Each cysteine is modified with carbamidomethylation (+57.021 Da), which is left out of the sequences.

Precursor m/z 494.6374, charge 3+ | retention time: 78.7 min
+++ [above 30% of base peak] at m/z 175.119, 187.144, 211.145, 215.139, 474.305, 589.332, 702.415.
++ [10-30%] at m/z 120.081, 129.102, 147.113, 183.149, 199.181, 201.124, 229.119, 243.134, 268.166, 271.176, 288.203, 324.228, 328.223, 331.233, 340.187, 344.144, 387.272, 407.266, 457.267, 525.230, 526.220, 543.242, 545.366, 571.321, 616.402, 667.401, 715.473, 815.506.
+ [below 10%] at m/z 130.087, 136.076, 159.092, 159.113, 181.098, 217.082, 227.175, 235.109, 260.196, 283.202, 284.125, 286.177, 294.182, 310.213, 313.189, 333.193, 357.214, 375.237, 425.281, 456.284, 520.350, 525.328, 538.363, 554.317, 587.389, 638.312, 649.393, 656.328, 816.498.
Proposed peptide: TLLEPLLLDSVIR (99%)
Modifications: none
Theoretical neutral mass: 1480.8865 Da
Error: +2.6 ppm
Matched intensity: 66%
Bond coverage: 11 of 12
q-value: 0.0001
Neutral mass: 1480.890 Da
Explained peaks: 589.332: y5 | 474.305: y4 | 702.415: y6 | 187.144: a2 | 215.139: b2 | 175.119: y1 | 211.145: PL internal | 183.149: PL-CO internal | 457.267: b4 | 815.506: y7 | 288.203: y2 | 328.223: b3 | 271.176: y2-NH3 | 229.119: LD internal | 340.187: LEP internal | 199.181: LL-CO internal | 667.401: b6 | 201.124: LD-CO internal | 387.272: y3 | 243.134: LE internal | 324.228: PLL internal | 571.321: y5-H2O | 227.175: LL internal | 310.213: b3-H2O | 649.393: b6-H2O | 554.317: b5

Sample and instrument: Digestion enzyme: trypsin. For these spectra the fragmentation method was HCD.